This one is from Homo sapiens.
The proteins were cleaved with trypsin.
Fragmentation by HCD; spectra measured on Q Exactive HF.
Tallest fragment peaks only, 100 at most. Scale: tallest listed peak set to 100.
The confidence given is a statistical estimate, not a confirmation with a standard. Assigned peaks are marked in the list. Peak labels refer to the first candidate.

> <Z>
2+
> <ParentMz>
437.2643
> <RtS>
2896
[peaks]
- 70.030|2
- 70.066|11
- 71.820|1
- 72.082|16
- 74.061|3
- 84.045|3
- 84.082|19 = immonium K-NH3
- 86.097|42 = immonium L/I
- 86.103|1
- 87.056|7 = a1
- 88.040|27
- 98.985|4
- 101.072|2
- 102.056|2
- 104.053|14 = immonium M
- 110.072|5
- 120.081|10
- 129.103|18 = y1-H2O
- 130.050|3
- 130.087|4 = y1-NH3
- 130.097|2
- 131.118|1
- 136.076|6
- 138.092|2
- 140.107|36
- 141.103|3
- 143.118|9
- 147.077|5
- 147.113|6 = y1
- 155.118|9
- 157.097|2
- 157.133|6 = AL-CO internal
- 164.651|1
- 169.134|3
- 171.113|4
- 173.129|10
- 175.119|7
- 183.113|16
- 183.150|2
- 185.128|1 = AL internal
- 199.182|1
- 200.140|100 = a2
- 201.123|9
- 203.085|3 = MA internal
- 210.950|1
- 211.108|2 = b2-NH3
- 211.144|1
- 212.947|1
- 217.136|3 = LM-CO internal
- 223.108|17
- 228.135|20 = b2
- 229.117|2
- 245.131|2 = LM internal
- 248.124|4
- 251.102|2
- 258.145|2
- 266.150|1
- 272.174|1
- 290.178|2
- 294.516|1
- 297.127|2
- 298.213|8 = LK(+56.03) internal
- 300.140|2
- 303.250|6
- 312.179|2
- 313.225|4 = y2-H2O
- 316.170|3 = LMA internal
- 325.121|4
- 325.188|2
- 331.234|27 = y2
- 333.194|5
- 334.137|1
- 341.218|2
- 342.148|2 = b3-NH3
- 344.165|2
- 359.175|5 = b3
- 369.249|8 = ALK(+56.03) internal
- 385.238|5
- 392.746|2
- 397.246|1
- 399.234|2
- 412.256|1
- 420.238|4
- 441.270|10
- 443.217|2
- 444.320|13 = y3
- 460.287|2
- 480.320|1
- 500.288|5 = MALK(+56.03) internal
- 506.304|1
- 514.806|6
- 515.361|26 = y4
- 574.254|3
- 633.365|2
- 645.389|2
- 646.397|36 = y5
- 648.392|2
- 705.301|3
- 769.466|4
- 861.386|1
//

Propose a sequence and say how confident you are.
#1 NLMALK(+56.03)K, 90%